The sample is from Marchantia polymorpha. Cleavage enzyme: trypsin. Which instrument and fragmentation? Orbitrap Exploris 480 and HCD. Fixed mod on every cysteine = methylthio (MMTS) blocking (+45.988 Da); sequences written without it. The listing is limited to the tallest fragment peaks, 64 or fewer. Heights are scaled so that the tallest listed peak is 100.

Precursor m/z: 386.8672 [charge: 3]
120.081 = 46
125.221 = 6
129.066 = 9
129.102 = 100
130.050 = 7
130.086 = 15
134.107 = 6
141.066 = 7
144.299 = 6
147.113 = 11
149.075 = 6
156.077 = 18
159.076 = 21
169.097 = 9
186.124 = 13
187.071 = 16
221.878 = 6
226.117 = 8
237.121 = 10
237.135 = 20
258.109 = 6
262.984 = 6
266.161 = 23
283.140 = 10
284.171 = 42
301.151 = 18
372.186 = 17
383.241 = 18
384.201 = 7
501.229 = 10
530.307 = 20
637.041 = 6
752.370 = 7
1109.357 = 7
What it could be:
  GKDAEQFVHK	99%
Modified residues: none
Error: -2.7 ppm
Cleavages seen: 8 of 9
Specificity: one end was not made by the enzyme
Stretches of unproven order: G1-K2
Peak assignments:
120.081 = 46 [imm(F)]
125.221 = 6 [?]
129.066 = 9 [?]
129.102 = 100 [y1-H2O]
130.050 = 7 [?]
130.086 = 15 [y1-NH3]
134.107 = 6 [?]
141.066 = 7 [?]
144.299 = 6 [?]
147.113 = 11 [y1]
149.075 = 6 [?]
156.077 = 18 [?]
159.076 = 21 [int DA-CO]
169.097 = 9 [b2-NH3]
186.124 = 13 [b2]
187.071 = 16 [int DA]
221.878 = 6 [?]
226.117 = 8 [?]
237.121 = 10 [?]
237.135 = 20 [int VH]
258.109 = 6 [int EQ]
262.984 = 6 [?]
266.161 = 23 [y2-H2O]
283.140 = 10 [b3-H2O]
284.171 = 42 [y2]
301.151 = 18 [b3]
372.186 = 17 [b4]
383.241 = 18 [y3]
384.201 = 7 [int FVH]
501.229 = 10 [b5]
530.307 = 20 [y4]
637.041 = 6 [?]
752.370 = 7 [?]
1109.357 = 7 [?]